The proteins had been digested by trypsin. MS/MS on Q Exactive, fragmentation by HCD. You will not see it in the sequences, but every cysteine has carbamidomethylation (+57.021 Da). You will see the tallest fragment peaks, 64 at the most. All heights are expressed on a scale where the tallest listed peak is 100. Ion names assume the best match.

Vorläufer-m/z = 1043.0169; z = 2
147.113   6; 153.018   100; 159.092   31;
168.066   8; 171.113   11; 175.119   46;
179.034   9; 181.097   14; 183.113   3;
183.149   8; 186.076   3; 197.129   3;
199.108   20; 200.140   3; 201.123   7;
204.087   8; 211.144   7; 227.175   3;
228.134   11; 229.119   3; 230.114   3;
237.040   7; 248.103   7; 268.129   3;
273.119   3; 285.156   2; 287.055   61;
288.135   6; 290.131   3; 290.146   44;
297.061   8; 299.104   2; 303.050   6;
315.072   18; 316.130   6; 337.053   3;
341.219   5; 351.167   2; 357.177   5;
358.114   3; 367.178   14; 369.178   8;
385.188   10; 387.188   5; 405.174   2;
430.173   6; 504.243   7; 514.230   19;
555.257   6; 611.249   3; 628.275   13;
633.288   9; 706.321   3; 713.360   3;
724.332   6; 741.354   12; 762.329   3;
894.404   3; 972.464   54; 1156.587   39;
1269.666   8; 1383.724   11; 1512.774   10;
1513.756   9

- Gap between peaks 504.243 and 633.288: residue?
  Difference 129.045, in line with glutamate (E) (residue mass 129.043).

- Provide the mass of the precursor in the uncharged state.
  That works out to 2084.019 Da: (m/z − 1.00728) × 2.

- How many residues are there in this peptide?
  Length: 18 residues.

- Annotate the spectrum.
  y(1) 175.119 | y(2) 290.146 | y(3) 405.174 | y(4) 504.243 | y(5) 633.288 | y(6) 762.329 | y(8) 972.464 | y(10) 1156.587 | y(11) 1269.666 | y(12) 1383.724 | b(4) 387.188 | y(2)-NH3 273.119 | b(3)-H2O 268.129 | b(4)-H2O 369.178 | b(5)-H2O 555.257 | int(NLI) 341.219 | int(ENL) 357.177 | int(PTW-H2O) 367.178 | int(PTW) 385.188 | int(WEN) 430.173 | int(PTWE) 514.230 | int(PTWEN) 628.275 | int(PTWENL) 741.354 | imm. W 159.092

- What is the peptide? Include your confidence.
  1. STPTWENLIAPIEEVDDR | very high

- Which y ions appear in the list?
  y1, y2, y3, y4, y5, y6, y8, y10, y11 and y12.